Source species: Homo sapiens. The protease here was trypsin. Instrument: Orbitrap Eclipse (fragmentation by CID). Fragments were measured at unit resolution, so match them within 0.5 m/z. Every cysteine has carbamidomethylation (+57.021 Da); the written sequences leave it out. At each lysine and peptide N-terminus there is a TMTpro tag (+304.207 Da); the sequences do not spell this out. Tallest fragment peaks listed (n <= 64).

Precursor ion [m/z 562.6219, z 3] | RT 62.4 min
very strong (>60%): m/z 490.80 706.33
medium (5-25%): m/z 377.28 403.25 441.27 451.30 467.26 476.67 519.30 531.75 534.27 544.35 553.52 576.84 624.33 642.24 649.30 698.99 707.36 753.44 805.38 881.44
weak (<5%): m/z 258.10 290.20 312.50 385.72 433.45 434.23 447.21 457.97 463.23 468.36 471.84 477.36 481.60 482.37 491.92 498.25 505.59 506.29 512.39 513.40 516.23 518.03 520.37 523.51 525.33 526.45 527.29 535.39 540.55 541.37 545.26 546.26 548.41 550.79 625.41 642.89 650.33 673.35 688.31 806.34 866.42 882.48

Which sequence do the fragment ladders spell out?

The precursor, m/z 562.6219 with charge state 3+, has neutral mass 1684.844 Da.

The y ions, taken from the C-terminus, build up from water plus a proton (19.018):
y2 290.20: +271.18 = tentatively D + R, order unknown
y3 403.25: +113.05 = L/I
y4 534.27: +131.02 = M
y5 649.30: +115.03 = D
y6 706.33: +57.03 = G
y7 805.38: +99.05 = V
From the last y ion to the intact peptide (MH+): 880.47 = residues not identified by this step

b series, N-terminal residue first, counted from a proton (1.007):
b2 525.33: +524.32 = tentatively G + Y, after taking off the terminal +304.21, order unknown
b3 624.33: +99.00 = V
b4 753.44: +129.11 = E
b5 881.44: +128.00 = Q

Together the steps give <524.32>VEQVGDML<271.18>, with each open stretch written as its mass. I and L are not distinguished.

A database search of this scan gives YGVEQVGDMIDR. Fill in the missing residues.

The gap of 524.32 is (+304.21)-YG, calculated 524.292.
The gap of 271.18 is DR, calculated 271.128.
Its calculated mass is 1684.842 Da, and the precursor gives 1684.844.

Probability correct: 99%
What each peak is:
290.20 y2
403.25 y3
441.27 b5++
467.26 y8++
490.80 b6++
519.30 b7++
525.33 b2
531.75 y9++
534.27 y4
535.39 y4 isotope
576.84 b8++
624.33 b3
625.41 b3 isotope
649.30 y5
650.33 y5 isotope
698.99 b10++
706.33 y6
707.36 y6 isotope
753.44 b4
805.38 y7
806.34 y7 isotope
881.44 b5
882.48 b5 isotope